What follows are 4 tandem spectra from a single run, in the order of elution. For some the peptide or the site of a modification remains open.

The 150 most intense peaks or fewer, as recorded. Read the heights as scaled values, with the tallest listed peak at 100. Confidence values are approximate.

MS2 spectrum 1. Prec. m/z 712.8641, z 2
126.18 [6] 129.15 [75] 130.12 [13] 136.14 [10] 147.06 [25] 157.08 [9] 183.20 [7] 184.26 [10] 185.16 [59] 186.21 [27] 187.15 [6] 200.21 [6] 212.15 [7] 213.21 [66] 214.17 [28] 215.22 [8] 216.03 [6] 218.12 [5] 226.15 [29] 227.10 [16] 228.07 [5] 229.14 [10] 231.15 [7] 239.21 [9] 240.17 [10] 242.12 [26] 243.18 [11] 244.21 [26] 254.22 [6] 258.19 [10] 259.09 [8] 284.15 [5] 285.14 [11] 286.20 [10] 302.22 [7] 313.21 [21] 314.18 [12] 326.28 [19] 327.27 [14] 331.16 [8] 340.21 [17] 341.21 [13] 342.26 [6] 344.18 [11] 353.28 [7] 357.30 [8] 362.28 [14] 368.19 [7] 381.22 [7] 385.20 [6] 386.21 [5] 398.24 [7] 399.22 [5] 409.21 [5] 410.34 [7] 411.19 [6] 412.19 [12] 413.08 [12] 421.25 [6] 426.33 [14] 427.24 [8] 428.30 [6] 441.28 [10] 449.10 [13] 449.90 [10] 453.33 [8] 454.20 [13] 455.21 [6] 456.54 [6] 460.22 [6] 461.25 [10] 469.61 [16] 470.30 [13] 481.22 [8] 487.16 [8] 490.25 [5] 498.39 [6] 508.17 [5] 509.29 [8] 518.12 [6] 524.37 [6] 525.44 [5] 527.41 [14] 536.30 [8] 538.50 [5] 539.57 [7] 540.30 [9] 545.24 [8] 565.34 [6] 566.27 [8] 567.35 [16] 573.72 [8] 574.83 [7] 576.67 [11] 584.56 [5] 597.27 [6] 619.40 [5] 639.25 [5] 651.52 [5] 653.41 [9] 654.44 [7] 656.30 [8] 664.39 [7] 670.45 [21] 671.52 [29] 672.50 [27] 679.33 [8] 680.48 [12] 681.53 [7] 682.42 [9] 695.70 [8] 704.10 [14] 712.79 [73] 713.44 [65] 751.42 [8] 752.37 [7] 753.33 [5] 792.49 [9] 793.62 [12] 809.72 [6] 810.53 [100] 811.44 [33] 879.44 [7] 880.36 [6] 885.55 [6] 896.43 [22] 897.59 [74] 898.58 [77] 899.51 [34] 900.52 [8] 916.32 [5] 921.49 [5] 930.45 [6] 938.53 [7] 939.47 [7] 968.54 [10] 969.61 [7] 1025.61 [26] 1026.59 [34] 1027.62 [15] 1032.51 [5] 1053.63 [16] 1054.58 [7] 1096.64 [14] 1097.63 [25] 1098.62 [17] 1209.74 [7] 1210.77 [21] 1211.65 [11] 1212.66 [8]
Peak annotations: -
Sequence: unassigned

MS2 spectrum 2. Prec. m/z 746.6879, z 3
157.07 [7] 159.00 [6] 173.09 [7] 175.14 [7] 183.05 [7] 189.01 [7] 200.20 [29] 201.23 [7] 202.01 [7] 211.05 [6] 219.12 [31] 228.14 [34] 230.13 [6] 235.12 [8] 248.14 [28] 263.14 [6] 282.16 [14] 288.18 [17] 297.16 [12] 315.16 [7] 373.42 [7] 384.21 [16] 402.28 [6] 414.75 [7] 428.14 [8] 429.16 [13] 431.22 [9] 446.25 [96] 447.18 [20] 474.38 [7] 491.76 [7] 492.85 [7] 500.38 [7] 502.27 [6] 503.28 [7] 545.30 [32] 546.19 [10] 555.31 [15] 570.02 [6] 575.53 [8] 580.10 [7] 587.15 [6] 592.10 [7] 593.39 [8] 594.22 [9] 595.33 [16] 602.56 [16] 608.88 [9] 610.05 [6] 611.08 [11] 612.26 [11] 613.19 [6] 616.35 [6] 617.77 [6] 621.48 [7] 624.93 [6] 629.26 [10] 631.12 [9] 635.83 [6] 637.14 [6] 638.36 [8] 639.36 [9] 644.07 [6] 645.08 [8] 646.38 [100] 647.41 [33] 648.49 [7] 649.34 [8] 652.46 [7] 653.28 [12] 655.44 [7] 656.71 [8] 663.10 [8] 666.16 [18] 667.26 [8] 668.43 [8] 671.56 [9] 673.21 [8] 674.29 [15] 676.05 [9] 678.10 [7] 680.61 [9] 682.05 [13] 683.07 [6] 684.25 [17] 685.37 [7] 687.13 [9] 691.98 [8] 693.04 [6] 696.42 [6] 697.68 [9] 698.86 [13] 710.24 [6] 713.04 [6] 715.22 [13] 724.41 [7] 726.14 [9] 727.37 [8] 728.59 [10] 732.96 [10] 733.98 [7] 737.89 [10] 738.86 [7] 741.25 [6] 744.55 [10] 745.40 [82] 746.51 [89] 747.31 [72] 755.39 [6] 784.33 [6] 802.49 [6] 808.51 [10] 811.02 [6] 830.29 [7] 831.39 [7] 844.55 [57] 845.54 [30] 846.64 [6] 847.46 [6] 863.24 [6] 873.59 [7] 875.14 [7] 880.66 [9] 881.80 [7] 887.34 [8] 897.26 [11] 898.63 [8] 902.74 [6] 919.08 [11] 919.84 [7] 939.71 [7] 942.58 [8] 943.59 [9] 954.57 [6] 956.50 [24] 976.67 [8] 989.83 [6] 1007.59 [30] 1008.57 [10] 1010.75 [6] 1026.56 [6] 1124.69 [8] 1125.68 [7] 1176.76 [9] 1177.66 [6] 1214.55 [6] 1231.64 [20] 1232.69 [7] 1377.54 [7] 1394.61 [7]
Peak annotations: -
Sequence: no reliable match

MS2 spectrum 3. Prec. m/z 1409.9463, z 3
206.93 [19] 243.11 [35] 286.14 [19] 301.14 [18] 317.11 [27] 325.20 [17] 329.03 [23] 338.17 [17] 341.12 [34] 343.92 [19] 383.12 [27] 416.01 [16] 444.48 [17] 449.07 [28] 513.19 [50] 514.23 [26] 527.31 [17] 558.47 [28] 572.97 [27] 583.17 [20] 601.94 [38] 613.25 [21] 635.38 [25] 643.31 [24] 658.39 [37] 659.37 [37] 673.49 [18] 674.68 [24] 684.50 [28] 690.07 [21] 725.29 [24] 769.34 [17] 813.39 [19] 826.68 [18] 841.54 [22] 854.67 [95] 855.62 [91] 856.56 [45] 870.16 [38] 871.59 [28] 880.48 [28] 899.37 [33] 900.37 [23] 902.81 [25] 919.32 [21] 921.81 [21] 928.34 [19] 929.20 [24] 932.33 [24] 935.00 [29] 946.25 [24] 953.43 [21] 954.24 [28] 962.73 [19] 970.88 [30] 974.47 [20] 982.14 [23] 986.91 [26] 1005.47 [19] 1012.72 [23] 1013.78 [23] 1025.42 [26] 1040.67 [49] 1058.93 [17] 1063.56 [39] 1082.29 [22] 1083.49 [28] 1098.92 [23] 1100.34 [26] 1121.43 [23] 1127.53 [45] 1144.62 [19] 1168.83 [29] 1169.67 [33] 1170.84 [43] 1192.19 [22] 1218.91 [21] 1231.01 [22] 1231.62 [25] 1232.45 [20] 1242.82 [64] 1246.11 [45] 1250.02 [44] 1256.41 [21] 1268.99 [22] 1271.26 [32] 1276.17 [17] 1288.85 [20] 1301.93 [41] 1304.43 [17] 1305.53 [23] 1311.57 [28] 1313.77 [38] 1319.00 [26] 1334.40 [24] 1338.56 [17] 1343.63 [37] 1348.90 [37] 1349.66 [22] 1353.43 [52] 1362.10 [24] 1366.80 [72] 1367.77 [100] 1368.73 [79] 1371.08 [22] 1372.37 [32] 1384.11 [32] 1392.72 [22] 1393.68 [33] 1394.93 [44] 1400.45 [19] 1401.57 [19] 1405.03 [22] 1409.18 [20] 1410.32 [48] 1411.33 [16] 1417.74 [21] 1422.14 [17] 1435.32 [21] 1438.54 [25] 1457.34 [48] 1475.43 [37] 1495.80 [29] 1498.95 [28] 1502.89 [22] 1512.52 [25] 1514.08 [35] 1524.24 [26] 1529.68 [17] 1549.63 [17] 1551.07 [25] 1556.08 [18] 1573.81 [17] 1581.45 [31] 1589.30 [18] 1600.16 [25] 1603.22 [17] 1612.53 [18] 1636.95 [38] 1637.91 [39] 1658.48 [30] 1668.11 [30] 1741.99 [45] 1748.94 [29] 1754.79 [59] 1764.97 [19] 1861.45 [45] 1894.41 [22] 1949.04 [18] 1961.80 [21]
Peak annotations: -
Sequence: unassigned

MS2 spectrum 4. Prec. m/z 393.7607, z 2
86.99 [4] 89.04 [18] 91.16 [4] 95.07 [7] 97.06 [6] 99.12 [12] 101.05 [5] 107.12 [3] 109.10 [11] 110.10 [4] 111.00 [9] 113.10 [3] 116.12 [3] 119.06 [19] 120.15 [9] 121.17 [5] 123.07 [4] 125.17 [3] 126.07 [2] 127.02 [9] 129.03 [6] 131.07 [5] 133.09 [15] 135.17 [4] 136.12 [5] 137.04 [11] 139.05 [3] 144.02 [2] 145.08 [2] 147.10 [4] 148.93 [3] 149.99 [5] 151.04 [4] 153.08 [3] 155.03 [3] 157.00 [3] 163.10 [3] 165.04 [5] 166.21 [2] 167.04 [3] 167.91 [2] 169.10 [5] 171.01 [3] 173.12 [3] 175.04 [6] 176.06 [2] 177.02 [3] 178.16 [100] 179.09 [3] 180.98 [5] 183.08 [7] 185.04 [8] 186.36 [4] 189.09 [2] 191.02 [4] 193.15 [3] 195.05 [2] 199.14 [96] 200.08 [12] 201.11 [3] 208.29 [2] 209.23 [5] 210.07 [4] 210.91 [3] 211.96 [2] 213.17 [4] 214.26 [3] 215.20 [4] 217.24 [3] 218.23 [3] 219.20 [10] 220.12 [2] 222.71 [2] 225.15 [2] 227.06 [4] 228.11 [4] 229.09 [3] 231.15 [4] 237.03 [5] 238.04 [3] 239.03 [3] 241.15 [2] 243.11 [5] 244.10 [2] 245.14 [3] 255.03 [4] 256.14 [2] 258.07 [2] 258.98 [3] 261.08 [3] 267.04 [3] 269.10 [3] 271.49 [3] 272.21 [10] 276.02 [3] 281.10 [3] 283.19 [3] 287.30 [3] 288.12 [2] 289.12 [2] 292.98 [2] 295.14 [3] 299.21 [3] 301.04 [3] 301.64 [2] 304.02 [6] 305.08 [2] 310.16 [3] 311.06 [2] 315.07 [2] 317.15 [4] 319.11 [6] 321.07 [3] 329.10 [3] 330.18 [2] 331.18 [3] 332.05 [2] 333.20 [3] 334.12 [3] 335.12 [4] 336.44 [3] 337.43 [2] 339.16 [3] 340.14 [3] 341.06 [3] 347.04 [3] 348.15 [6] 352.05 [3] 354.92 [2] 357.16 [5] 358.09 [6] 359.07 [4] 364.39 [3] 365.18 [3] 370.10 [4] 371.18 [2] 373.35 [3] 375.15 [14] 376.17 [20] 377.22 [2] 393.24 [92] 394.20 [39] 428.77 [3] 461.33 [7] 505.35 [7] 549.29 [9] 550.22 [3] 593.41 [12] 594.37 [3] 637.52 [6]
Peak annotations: -
Sequence: no peptide assigned

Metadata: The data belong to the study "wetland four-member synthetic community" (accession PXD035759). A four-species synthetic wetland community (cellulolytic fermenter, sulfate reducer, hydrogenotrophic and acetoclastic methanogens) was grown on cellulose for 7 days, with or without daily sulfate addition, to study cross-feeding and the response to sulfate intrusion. Cell pellets lysed in SDS/DTT buffer at 60 °C, TCA/acetone precipitation, filter-aided sample preparation with Trypsin/LysC digestion; 2D-LC-MS/MS, label-free, on an Orbitrap instrument. Digestion enzyme: trypsin. MS/MS on LTQ Orbitrap Elite, fragmentation by HCD. MS2 resolution: low (0.5 m/z tolerance).